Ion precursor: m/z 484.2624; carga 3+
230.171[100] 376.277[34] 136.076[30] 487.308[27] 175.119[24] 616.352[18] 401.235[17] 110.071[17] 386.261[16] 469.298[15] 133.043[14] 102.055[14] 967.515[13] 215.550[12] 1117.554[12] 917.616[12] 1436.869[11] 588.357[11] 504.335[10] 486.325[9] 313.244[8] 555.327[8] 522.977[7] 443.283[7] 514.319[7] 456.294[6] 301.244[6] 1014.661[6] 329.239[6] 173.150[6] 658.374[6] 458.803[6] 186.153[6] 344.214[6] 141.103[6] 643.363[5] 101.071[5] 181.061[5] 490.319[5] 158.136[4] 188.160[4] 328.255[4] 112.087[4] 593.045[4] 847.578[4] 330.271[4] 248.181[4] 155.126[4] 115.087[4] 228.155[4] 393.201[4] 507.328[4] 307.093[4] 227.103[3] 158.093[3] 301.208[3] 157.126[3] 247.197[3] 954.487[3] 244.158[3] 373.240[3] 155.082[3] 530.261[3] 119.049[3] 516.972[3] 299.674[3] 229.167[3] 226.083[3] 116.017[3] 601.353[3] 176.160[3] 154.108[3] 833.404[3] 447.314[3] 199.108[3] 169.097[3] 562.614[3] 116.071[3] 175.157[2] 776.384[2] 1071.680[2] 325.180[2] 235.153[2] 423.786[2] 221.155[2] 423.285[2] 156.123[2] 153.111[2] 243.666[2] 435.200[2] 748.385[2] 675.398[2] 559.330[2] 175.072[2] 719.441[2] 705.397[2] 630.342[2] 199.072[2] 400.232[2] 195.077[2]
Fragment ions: y(1)+ +K(tmt) 376.277, y(2)+ +Q 504.335, y(4)+ +GN 675.398, b(1)+ +(tmt)-V 329.239, b(2)+ +G 386.261, b(3)+ +T 487.308, b(4)+ +E 616.352, b(5)+ +C(cam) 776.384, b(6)+ +G 833.404, y(2)-H2O+ 486.325, y(2)-NH3++ 244.158, y(3)-NH3+ 601.353, y(4)-NH3+ 658.374, b(3)-H2O+ 469.298, a(1)+ 301.244, a(4)+ 588.357, a(5)+ 748.385, imm. Q 101.071, imm. E 102.055, imm. C(cam) 133.043, cleaved tag 230.171
Assignment: (tmt)-VGTEC(cam)GNQK(tmt), near certain
Mods: a TMT 6/10/11-plex tag on the N-terminus, carbamidomethylation on C5 and a TMT 6/10/11-plex tag on K9
Calculated monoisotopic mass: 1449.7652 Da
Explained intensity: 43%
Backbone bonds with an ion: 8 of 8
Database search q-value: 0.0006
Protein: Filamin-A (FLNA, P21333)
Residues: 570-578
Taxon: Homo sapiens
Observed mass: 1449.765 Da
Order not shown by the fragments: none

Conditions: Source organism: Homo sapiens. Sample conditions: strain: iPSC line with NKX2-1 GFP and SFTPC tdTomato reporters; material: iPSC-derived alveolar epithelial type 2 cells; genotype: doxycycline-inducible KRAS G12D in AAVS1; extract: whole proteome; tmt mix: doxycycline vs vehicle. Proteolysis: trypsin. Mass spectrometer used: Q Exactive HF-X. Where isotope peaks gave a fragment's charge, it was converted to its singly charged m/z.